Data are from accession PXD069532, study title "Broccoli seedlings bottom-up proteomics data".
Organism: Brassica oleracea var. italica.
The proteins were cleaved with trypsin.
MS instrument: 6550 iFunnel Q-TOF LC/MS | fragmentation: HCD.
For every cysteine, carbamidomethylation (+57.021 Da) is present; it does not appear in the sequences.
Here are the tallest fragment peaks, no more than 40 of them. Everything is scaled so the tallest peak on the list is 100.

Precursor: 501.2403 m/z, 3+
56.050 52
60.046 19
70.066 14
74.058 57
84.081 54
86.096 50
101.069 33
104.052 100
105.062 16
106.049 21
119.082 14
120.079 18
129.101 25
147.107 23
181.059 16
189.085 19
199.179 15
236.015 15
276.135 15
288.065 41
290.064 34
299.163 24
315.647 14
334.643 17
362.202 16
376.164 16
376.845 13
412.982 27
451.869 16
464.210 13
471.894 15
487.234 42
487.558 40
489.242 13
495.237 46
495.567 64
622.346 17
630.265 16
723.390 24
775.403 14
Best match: TKEDSSMTSFQIK
How sure: tentative
Marked peaks:
y5 622.346
y6 723.390
y6++ 362.202
y1-H2O 129.101
b6-H2O 630.265
p-H2O+++ 495.237
p-NH3+++ 495.567
int. TSFQ 464.210
immonium S 60.046
immonium K-NH3 84.081
immonium L/I 86.096
immonium M 104.052
immonium F 120.079